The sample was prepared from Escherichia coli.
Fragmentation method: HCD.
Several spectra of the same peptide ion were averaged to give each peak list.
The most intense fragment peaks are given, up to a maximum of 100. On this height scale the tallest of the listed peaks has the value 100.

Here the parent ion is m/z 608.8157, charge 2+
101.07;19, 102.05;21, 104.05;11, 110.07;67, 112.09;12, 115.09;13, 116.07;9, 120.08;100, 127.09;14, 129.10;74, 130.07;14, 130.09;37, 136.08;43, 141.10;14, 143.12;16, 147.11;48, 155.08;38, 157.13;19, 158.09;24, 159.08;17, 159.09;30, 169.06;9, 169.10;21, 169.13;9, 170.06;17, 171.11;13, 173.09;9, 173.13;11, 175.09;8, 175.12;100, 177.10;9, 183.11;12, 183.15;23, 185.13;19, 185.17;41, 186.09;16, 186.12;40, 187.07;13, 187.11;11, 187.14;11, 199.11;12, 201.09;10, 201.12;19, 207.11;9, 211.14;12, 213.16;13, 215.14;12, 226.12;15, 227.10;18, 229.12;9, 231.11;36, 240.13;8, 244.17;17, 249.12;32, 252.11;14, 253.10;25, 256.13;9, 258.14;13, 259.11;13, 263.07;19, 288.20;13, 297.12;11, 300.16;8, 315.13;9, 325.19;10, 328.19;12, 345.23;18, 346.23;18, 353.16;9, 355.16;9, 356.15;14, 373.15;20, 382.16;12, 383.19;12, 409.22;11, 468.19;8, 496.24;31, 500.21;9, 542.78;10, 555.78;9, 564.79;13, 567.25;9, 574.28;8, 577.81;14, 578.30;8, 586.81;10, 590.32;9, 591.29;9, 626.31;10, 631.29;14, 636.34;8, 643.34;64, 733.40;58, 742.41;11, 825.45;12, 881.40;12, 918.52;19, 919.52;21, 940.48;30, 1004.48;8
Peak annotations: y1+ (175.12), y5+ (643.34), a2+ (185.17), y8-CH4SO+ (940.48), y1-NH3+ (158.09), imm. E (102.05), y2+ (288.20), b2+ (213.16), y7-CH4SO+ (825.45), b3+ (328.19), imm. R-NH3 (112.09), y6+ (742.41), imm. M (104.05), y5-NH3+ (626.31), b5+ (574.28), y8+ (1004.48)
Top hit: LVDM[Oxidation]VPEELR
Confidence: near certain, 99%
Other contenders: nothing close
Protein's organism: Escherichia coli
Order not fixed by the main ion series: L1-V2, P6-E8